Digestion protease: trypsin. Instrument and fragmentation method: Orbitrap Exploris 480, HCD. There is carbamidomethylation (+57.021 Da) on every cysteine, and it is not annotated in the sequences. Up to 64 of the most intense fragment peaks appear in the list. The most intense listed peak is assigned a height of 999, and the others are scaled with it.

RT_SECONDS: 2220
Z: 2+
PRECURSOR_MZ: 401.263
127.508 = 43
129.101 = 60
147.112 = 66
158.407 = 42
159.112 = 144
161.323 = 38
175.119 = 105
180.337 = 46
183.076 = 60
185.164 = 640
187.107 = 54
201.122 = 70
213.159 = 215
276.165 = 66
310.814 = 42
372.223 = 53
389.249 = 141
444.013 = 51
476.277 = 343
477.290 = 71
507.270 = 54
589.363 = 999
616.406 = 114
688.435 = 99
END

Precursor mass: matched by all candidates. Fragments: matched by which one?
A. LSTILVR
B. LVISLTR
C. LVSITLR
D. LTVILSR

B = LVISLTR. Tally of matched b and y ions: 3 for A, 7 for B, 5 for C and 2 for D.

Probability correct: 0.99
Fragment assignments: y1 (175.119), y2 (276.165), y3 (389.249), y4 (476.277), y5 (589.363), y6 (688.435), b2 (213.159), y3-NH3 (372.223), a2 (185.164), IS internal (201.122)